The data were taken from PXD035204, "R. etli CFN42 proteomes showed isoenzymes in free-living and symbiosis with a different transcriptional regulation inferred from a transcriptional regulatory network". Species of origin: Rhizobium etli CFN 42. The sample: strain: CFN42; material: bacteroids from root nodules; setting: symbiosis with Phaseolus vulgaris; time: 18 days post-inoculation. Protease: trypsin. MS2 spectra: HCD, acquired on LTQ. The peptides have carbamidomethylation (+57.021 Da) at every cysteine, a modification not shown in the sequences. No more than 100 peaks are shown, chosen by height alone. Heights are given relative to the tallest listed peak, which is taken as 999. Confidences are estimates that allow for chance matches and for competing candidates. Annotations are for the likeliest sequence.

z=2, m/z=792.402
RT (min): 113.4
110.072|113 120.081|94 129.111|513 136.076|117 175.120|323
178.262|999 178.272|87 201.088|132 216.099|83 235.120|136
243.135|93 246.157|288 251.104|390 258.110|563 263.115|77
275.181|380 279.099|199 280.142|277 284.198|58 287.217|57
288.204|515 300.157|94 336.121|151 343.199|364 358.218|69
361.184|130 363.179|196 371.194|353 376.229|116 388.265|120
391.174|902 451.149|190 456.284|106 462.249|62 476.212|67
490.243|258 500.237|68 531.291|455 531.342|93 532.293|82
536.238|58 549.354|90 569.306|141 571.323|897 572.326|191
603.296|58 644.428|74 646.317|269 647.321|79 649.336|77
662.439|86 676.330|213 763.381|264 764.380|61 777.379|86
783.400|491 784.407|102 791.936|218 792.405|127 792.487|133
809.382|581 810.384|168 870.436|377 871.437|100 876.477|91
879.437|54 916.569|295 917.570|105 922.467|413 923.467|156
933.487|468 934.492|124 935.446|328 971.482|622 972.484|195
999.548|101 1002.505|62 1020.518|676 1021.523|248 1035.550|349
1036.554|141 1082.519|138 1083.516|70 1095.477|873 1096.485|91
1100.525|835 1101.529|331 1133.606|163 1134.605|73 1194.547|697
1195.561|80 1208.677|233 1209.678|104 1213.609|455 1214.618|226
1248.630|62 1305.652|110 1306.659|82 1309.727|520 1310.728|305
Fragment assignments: 175.12 = y1 | 201.09 = b2 | 258.11 = b3 | 284.20 = int(GLI) | 288.20 = y2 | 300.16 = int(EGL) | 343.20 = a4 | 371.19 = b4 | 571.32 = y5 | 572.33 = y5 iso1 | 783.40 = y7 | 784.41 = y7 iso1 | 792.41 = p^2 | 870.44 = y8 | 871.44 = y8 iso1 | 971.48 = y9 | 972.48 = y9 iso1 | 1082.52 = y10-H2O | 1083.52 = y10-H2O iso1 | 1100.53 = y10 | 1101.53 = y10 iso1 | 1213.61 = y11 | 1214.62 = y11 iso1
Best candidate: AEGLIETSPDPADLR
Conf.: very high, 99%
Lower-ranked matches: n/a
Formula: C67H110N18O26
Monoisotopic mass: 1582.7839 Da
Intensity explained: 31%
Bond coverage: 10 of 14
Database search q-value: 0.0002
Source protein: Transcriptional regulator protein, MarR family (RHE_CH02764, Q2K6K3)
Position in protein: 75-89
Taxon: Rhizobium etli
Residues whose order the peaks leave open: A1-E2, P9-D10, P11-D13